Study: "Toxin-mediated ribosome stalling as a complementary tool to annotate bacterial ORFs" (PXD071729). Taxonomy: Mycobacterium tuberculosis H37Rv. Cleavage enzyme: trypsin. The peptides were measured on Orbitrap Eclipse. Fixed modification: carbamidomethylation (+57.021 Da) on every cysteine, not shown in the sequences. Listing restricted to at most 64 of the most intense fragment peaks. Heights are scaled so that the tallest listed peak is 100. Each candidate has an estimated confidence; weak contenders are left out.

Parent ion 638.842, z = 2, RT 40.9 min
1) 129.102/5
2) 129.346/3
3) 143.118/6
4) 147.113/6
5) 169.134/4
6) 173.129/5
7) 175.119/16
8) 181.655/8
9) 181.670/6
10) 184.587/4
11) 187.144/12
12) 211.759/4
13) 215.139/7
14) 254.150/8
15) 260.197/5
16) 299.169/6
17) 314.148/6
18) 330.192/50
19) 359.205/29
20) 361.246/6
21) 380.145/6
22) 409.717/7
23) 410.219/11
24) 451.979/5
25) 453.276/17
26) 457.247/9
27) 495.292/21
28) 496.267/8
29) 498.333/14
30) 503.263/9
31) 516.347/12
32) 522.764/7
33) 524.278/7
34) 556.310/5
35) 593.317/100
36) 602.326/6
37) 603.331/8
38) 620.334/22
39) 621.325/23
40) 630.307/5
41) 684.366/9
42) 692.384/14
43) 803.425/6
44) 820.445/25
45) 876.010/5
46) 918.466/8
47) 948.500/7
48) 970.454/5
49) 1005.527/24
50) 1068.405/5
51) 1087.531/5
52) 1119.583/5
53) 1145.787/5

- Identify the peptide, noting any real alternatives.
  ASLGQQVPHPSR [very strong]

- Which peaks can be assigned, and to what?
  175.12: y1; 359.21: y3; 496.27: y4; 593.32: y5; 692.38: y6; 820.45: y7; 948.50: y8; 1005.53: y9; 503.26: y9²⁺; 603.33: y11²⁺; 457.25: b5; 684.37: b7; 918.47: b9; 803.43: y7-NH3; 254.15: b3-H2O; 299.17: internal LGQ; 314.15: internal GQQ

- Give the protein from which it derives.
  Uncharacterized oxidoreductase Rv1144 (Rv1144, P9WGQ7), residues 203 to 214.

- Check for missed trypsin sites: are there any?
  Missed sites: 0.

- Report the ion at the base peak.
  m/z: 593.317 | Ion: y5 | Description: the last 5 residues (PHPSR), charge 1+